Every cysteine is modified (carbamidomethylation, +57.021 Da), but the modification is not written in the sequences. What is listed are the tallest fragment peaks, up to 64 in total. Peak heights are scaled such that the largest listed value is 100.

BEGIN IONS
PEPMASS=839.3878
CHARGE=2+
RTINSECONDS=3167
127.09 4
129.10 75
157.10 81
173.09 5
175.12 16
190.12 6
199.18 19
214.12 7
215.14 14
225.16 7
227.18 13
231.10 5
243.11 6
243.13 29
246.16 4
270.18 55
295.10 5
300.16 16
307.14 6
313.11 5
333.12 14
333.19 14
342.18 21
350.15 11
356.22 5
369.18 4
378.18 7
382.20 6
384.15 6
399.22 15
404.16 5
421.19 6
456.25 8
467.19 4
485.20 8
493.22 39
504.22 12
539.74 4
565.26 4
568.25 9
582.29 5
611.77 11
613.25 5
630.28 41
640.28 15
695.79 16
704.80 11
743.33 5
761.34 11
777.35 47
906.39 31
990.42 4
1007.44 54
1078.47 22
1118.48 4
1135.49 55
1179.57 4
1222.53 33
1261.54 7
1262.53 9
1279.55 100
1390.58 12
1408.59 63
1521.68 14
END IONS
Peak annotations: 1279.55 (y12), 157.10 (b1), 129.10 (a1), 1408.59 (y13), 270.18 (b2), 1135.49 (y10), 1007.44 (y8), 777.35 (y6), 630.28 (y5), 493.22 (y4), 1222.53 (y11), 906.39 (y7), 243.13 (int(LE)), 1078.47 (y9), 695.79 (y13-H2O++), 175.12 (y1), 300.16 (int(LEG)), 640.28 (y12++), 399.22 (b3), 1521.68 (y14), 333.19 (y3), 215.14 (int(LE-CO)), 1390.58 (y13-H2O), 504.22 (y8++), 611.77 (y11++), 704.80 (y13++), 761.34 (y14++), 568.25 (y10++), 1262.53 (y12-NH3), 456.25 (b4), 1261.54 (y12-H2O), 173.09 (int(AT)), 582.29 (b6-H2O), 613.25 (y5-NH3), 231.10 (int(TE)), 246.16 (y2), 1118.48 (y10-NH3), 539.74 (y9++), 990.42 (y8-NH3)
Top hit: (+43.01)-ILEGSGATEFHCSAR - 0.99
Molecular formula: C69H108N22O25S
Precursor error: +2.0 ppm
Matched intensity: 84%
Protein: Copper homeostasis protein cutC homolog (CUTC, Q9NTM9)
Protein positions: 212-226
Taxon: Homo sapiens
Order not shown by the fragments: none

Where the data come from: Material from Homo sapiens was analysed. Protein cleavage by trypsin. Peptides were fragmented with HCD.